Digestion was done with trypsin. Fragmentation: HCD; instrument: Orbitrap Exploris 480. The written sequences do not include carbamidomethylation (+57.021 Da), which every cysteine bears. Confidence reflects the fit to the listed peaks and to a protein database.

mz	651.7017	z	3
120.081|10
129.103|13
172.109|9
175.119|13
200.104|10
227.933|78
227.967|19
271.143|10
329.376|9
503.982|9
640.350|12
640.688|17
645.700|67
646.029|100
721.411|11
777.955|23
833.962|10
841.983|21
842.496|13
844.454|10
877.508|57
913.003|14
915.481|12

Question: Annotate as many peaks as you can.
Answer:
175.12,y1+
844.45,y7+
915.48,y8+
721.41,y12++
777.96,y13++
841.98,y14++
877.51,y15++
200.10,b2+
271.14,b3+
172.11,a2+
645.70,prec-H2O+++
646.03,prec-NH3+++

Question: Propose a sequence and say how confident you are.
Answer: QAAQIKRLEANEAELLR
Estimated probability: 0.99

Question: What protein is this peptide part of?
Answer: Polymerase I and transcript release factor (Cavin1, A0AAX6PT09, Heterocephalus glaber), residues 132 to 148 (not unique: other genes encoding it, 1).

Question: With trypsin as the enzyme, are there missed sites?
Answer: Missed cleavage count: 2; located after K6 and R7.

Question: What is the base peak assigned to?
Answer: You are looking at prec-NH3+++ at m/z 646.029, which corresponds to the whole peptide after loss of ammonia.

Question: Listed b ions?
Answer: b2 and b3.